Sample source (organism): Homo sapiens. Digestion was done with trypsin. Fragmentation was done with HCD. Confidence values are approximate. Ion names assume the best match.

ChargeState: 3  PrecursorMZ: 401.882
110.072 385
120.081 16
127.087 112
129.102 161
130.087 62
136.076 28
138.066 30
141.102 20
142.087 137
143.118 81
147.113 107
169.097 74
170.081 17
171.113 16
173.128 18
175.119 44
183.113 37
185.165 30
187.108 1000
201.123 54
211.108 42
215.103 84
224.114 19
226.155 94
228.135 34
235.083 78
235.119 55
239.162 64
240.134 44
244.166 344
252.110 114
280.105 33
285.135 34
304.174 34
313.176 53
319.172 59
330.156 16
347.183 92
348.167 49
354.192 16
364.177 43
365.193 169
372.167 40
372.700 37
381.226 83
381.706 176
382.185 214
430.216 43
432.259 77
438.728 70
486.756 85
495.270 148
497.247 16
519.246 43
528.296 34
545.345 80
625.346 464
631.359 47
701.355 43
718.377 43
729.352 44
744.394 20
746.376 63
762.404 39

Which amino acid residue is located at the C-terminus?
Lysine, written K.

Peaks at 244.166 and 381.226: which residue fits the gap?
The residue matching the gap of 137.060 is histidine (H), residue mass 137.059.

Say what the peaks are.
147.113  y1
244.166  y2
381.226  y3
528.296  y4
625.346  y5
313.176  y5(2+)
762.404  y6
381.706  y6(2+)
438.728  y7(2+)
495.270  y8(2+)
215.103  b2
129.102  y1-H2O
130.087  y1-NH3
226.155  y2-H2O
430.216  y7-NH3(2+)
486.756  y8-NH3(2+)
187.108  a2
224.114  int NH-CO
228.135  int LN
235.119  int HP
252.110  int NH
285.135  int FH
365.193  int LNH
382.185  int HPF
519.246  int HPFH
110.072  imm. H
120.081  imm. F

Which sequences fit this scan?
#1 DVLNHPFHPK | near certain

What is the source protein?
StAR-related lipid transfer protein 13 (STARD13, Q9Y3M8), residues 238 to 247.

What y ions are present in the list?
y1, y2, y3, y4, y5, y6, y7 and y8.

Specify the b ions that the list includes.
b2.

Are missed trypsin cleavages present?
No site was missed.